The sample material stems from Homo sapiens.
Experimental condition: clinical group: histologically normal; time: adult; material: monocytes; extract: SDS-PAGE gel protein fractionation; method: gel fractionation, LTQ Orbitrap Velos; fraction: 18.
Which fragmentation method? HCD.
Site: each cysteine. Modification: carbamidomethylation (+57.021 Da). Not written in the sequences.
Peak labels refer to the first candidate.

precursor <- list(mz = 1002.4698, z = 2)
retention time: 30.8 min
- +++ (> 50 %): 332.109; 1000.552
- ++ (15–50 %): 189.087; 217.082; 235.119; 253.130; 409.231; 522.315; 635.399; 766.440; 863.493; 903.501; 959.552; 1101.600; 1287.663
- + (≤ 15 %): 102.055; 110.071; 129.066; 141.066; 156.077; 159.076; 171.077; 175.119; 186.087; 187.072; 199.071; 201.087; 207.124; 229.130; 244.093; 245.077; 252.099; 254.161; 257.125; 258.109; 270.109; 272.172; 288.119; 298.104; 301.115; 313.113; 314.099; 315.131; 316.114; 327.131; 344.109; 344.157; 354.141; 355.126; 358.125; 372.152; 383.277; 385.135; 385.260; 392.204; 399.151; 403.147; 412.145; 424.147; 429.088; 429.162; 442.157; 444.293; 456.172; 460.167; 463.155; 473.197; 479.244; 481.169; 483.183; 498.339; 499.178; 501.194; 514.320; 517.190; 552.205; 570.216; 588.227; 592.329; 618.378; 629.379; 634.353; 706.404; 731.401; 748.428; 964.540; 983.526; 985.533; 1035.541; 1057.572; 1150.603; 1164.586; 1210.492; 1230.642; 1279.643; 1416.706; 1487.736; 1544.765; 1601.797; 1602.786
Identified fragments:
y1: 156.077
y2: 253.130
y3: 409.231
y4: 522.315
y5: 635.399
y6: 766.440
y7: 903.501
y8: 1000.552
y9: 1101.600
y10: 1230.642
y11: 1287.663
y12: 1416.706
y13: 1487.736
y14: 1544.765
y15: 1601.797
b2: 217.082
b3: 332.109
b4: 403.147
b5: 460.167
b6: 517.190
b7: 588.227
y2-H2O: 235.119
y3-NH3: 392.204
y5-NH3: 618.378
y8-NH3: 983.526
b2-H2O: 199.071
b3-H2O: 314.099
b4-H2O: 385.135
b5-H2O: 442.157
b6-H2O: 499.178
b7-H2O: 570.216
a2: 189.087
internal-AG: 129.066
internal-DA-CO: 159.076
internal-AGG: 186.087
internal-DA: 187.072
internal-AE: 201.087
internal-DAG: 244.093
internal-ED: 245.077
internal-RP: 254.161
internal-AGGA: 257.125
internal-GAE: 258.109
internal-GET-H2O: 270.109
internal-GET: 288.119
internal-EDA-H2O: 298.104
internal-DAGG: 301.115
internal-GGAE: 315.131
internal-EDA: 316.114
internal-LLR: 383.277
internal-PHML: 479.244
internal-MLLR: 514.320
internal-PHMLL: 592.329
internal-PHMLLR: 748.428
E immonium: 102.055
H immonium: 110.071
Proposed sequence: SEDAGGAEGETPHMLLRPH
P(correct): 99%
Modifications: none | Explained intensity: 74% | From protein: Proteoglycan 4 (PRG4, Q92954) | Measured neutral mass: 2002.925 Da